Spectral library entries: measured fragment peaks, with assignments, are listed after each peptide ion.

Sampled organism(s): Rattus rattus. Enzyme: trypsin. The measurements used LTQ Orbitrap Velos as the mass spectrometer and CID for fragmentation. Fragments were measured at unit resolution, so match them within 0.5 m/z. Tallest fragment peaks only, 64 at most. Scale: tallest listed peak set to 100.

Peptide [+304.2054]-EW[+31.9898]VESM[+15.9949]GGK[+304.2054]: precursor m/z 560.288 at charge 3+
186.1 3
201.2 7
217.1 6
219.2 7
235.2 3
305.4 7
346.3 4
356.9 17 y4++
362.5 3
373.4 5
376.4 8
400.4 32 y5++
433.4 3 y1-H2O
434.4 21 b1
435.4 3 b1 13C
440.9 9 b4++
447.1 7
451.4 28 y1
452.4 5 y1 13C
455.7 4
465.0 7 y6++
475.2 10
475.9 4
484.4 7 b5++
502.8 6
505.5 3
508.2 47 y2
509.3 8 y2 13C
514.4 4 y7++
516.7 6
527.2 7
533.0 16
564.4 5
565.4 100 y3
566.4 19 y3 13C
577.4 4
586.3 10 b7++
586.9 8
614.7 7
615.4 3
623.5 6 y8++
652.4 25 b2
653.4 6 b2 13C
685.1 4
687.7 10
688.5 8
712.5 14 y4
713.5 4 y4 13C
730.2 4
731.1 11
750.5 3
751.5 34 b3
752.5 10 b3 13C
799.5 12 y5
800.5 3 y5 13C
814.5 4
862.5 4 b4-H2O
879.6 4
880.5 54 b4
881.5 19 b4 13C
931.5 3
949.5 9 b5-H2O
967.5 13 b5
968.5 5 b5 13C
Match confidence: probable